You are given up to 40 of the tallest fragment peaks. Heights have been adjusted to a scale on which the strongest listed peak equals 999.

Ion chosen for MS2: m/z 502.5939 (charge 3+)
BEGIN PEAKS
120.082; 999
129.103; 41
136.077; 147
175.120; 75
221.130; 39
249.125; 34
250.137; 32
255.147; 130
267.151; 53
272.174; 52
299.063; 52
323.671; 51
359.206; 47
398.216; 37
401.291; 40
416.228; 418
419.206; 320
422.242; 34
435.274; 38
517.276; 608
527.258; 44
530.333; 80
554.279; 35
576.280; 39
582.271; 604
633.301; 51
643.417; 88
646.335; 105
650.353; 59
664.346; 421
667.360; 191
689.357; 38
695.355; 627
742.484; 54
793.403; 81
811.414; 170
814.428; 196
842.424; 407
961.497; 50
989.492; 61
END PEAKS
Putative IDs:
1. RFDYIFFTGSPR - almost certain
Mods: none
Calculated monoisotopic mass: 1504.7463 Da
Precursor mass error: +9.0 ppm
Explained intensity: 89%
Protein: Aldehyde dehydrogenase family 3 member B1 (ALDH3B1, P43353)
Species: Homo sapiens
Neutral mass: 1504.760 Da
Order taken from the database: R1-D3
Interpreted peaks: 120.082 imm F; 695.355 b5; 517.276 y5; 582.271 b4; 664.346 y6; 416.228 y4; 842.424 b6; 419.206 b3; 814.428 a6; 667.360 a5; 811.414 y7; 136.077 imm Y; 255.147 y2-NH3; 646.335 y6-H2O; 793.403 y7-H2O; 175.120 y1; 989.492 b7; 272.174 y2; 323.671 y6-H2O++; 961.497 a7; 359.206 y3; 221.130 internal FT-CO; 398.216 y4-H2O; 554.279 a4; 249.125 internal FT; 250.137 y5-H2O++

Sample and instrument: Origin (species): Homo sapiens. The method of fragmentation was HCD.